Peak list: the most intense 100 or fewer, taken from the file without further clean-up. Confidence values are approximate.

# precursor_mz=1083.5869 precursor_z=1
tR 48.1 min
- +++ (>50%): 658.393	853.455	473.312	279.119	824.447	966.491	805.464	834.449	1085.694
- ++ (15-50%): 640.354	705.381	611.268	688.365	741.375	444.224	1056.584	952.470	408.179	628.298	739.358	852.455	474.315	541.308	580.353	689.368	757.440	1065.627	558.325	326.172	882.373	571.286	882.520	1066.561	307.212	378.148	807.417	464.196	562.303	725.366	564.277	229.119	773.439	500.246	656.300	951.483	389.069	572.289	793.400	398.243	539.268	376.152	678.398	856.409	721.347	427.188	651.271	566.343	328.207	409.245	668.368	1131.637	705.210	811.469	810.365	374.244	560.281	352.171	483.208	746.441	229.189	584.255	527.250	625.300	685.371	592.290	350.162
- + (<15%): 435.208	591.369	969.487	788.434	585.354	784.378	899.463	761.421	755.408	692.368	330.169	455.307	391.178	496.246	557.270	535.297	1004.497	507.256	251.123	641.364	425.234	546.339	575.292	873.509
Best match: FMFGQKLNV
Assignment confidence: very strong
Molecular formula: C51H78N12O12S; Monoisotopic mass: 1082.5583 Da; Error: +19.7 ppm; Matched intensity: 30%; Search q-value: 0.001; Taxon: Homo sapiens; Observed mass: 1082.580 Da
Interpreted peaks:
m/z 658.39: y6
m/z 473.31: y4
m/z 279.12: b2
m/z 824.45: a7
m/z 966.49: b8
m/z 805.46: y7
m/z 834.45: b7-H2O
m/z 611.27: b5
m/z 739.36: b6
m/z 852.46: b7
m/z 474.32: y4 isotope
m/z 1066.56: prec-NH3
m/z 464.20: internal MFGQ
m/z 721.35: b6-H2O
m/z 483.21: b4
m/z 788.43: y7-NH3
m/z 455.31: y4-H2O
m/z 251.12: a2

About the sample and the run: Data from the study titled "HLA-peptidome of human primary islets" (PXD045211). Sample origin: Homo sapiens. The sample: material: pancreatic islets; clinical group: non-diabetic donor; treatment: none (untreated); extract: HLA class I-bound peptides (W6/32 immunoprecipitation). Digestion protocol: none (no protease). Acquired on timsTOF SCP.